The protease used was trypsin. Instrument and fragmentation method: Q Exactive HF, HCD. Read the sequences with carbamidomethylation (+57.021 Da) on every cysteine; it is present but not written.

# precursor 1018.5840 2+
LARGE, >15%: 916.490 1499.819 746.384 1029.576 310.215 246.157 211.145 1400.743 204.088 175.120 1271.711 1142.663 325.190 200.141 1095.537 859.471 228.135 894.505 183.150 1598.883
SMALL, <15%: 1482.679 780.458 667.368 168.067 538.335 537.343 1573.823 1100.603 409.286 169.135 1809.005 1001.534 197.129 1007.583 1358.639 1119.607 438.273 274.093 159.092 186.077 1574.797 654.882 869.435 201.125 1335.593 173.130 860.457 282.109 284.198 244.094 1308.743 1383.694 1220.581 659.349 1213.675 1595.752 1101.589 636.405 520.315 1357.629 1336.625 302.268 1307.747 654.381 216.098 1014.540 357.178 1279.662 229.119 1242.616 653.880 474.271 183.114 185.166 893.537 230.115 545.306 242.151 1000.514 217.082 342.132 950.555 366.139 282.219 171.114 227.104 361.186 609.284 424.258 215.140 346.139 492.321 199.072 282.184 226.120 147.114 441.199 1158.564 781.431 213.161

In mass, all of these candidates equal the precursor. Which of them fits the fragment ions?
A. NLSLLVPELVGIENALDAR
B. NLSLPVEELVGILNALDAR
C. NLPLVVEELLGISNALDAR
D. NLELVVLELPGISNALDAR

C, peptide NLPLVVEELLGISNALDAR. The b and y ions that match come to 8 for A, 8 for B, 23 for C and 12 for D.

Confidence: almost certain, 99%
Matched peaks: 171.114 internal LG | 173.130 internal IS-CO | 175.120 y1 | 183.114 internal IS-H2O | 183.150 internal LP-CO | 185.166 internal LV-CO | 200.141 a2 | 201.125 internal IS | 211.145 internal LP | 213.161 internal LV | 228.135 b2 | 229.119 internal VE | 246.157 y2 | 284.198 internal LLG | 310.215 internal PLV | 325.190 b3 | 361.186 y3 | 409.286 internal PLVV | 438.273 b4 | 474.271 y4 | 520.315 b5-NH3 | 537.343 b5 | 545.306 y5 | 636.405 b6 | 659.349 y6 | 667.368 internal PLVVEE | 746.384 y7 | 859.471 y8 | 894.505 b8 | 916.490 y9 | 1007.583 b9 | 1029.576 y10 | 1142.663 y11 | 1271.711 y12 | 1400.743 y13 | 1499.819 y14 | 1598.883 y15 | 1809.005 y17